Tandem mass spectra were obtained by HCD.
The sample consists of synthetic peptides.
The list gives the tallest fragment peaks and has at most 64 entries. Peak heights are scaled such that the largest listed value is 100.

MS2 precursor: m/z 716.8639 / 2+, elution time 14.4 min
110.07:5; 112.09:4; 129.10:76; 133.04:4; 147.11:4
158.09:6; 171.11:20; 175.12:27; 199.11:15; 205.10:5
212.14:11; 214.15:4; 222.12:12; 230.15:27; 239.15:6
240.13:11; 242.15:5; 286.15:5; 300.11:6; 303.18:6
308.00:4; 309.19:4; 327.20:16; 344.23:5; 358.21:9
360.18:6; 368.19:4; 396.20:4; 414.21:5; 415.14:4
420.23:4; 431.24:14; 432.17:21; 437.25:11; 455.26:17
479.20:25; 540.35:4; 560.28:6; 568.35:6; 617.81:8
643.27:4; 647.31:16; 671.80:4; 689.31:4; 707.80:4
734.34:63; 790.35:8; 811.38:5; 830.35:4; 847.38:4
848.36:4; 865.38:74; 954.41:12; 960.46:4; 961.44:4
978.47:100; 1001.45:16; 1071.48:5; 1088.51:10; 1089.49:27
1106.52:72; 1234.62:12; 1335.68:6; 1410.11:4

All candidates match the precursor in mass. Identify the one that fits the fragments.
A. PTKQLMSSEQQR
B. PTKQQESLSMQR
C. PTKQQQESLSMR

Best fit: A

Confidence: confident
Peaks accounted for:
978.47: y8
865.38: y7
1106.52: y9
734.34: y6
230.15: int TK
175.12: y1
1089.49: y9-NH3
171.11: a2
455.26: b4
647.31: y5
327.20: b3
199.11: b2
431.24: y3
1234.62: y10
437.25: b4-H2O
212.14: int TK-H2O
1088.51: y9-H2O
358.21: int TKQ
617.81: y10(2+)
560.28: y4
303.18: y2
158.09: y1-NH3
1335.68: y11
568.35: b5
286.15: y2-NH3
414.21: y3-NH3
242.15: int QL
540.35: a5
214.15: int QL-CO
848.36: y7-NH3
847.38: y7-H2O
112.09: Imm-R-NH3
961.44: y8-NH3
960.46: y8-H2O
309.19: b3-H2O